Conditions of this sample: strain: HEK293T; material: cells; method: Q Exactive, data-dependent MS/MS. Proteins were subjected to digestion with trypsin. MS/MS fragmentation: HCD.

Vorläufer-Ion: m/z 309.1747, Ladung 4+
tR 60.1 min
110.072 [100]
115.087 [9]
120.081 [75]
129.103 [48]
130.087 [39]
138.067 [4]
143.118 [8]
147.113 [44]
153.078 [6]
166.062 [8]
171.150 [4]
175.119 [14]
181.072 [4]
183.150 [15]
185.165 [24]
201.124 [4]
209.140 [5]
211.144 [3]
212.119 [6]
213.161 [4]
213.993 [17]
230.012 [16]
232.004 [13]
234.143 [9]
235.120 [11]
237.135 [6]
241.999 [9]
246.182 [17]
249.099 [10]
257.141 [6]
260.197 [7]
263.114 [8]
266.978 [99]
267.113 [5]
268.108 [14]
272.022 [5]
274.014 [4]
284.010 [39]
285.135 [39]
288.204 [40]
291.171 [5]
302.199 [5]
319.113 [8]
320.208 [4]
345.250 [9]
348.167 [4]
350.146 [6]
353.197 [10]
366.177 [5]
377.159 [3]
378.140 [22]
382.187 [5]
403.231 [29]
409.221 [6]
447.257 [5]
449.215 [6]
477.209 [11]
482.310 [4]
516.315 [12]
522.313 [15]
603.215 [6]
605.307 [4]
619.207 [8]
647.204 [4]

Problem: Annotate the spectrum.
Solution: 147.11 = y(1), 246.18 = y(2), 345.25 = y(3), 482.31 = y(4), 285.14 = b(2), 382.19 = b(3), 129.10 = y(1)-H2O, 130.09 = y(1)-NH3, 257.14 = a(2), 348.17 = EHV-H2O internal, 366.18 = EHV internal, 605.31 = PLQEH internal, 110.07 = Imm-H, 120.08 = Imm-F

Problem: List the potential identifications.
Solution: FHPLQEHVVK
Confidence: very high

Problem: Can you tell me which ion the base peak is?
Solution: The peak at m/z 110.072 is the ion Imm-H, which here means the immonium ion of histidine.